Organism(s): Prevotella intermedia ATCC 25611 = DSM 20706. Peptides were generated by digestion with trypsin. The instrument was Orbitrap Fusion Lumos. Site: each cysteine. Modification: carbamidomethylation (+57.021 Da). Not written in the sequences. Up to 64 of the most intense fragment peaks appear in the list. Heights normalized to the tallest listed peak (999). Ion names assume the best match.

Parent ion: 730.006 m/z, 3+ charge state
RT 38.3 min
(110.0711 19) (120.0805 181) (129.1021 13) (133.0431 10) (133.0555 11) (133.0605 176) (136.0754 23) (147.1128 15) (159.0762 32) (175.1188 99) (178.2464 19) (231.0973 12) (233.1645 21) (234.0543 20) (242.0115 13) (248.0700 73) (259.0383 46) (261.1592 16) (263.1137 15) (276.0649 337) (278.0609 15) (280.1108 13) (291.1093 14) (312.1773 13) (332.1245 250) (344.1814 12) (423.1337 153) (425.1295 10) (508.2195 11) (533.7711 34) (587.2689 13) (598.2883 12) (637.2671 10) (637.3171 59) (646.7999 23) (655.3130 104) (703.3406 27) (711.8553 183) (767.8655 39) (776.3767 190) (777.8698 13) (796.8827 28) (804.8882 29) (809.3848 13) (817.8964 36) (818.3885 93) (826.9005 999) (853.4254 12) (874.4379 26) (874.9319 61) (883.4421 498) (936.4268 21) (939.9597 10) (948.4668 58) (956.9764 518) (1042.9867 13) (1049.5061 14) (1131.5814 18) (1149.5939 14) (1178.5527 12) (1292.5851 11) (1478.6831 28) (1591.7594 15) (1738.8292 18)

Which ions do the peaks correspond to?
y1+ +R = 175.1188, y2+ +H = 312.1773, y5+ +PNN = 637.3171, y8++ +LCR = 533.7711, y9++ +E = 598.2883, y10++ +N = 655.3130, y11++ +L = 711.8553, y12++ +E = 776.3767, y13++ +T = 826.9005, y14++ +I = 883.4421, y15++ +F = 956.9764, b2+ +DC = 276.0649, b3+ +F = 423.1337, b5+ +IT = 637.2671, y7-NH3+ = 936.4268, y8-NH3+ = 1049.5061, y9-NH3+ = 1178.5527, y10-NH3+ = 1292.5851, y10-NH3++ = 646.7999, y11-NH3++ = 703.3406, y12-NH3++ = 767.8655, y13-H2O++ = 817.8964, y13-NH3++ = 818.3885, y14-H2O++ = 874.4379, y14-NH3++ = 874.9319, y15-NH3++ = 948.4668, a2+ = 248.0700, int. TE = 231.0973, int. FI-CO = 233.1645, int. FI = 261.1592, int. ITE = 344.1814, immonium H = 110.0711, immonium F = 120.0805, immonium C(cam) = 133.0431

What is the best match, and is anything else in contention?
DCFITELNELCRPNNHR
Confidence in the match: 99%
Not ruled out: none

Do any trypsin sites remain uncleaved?
None present.

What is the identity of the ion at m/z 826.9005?
m/z 826.9005 is due to y13++, that is, the last 13 residues (TELNELCRPNNHR), charge 2+.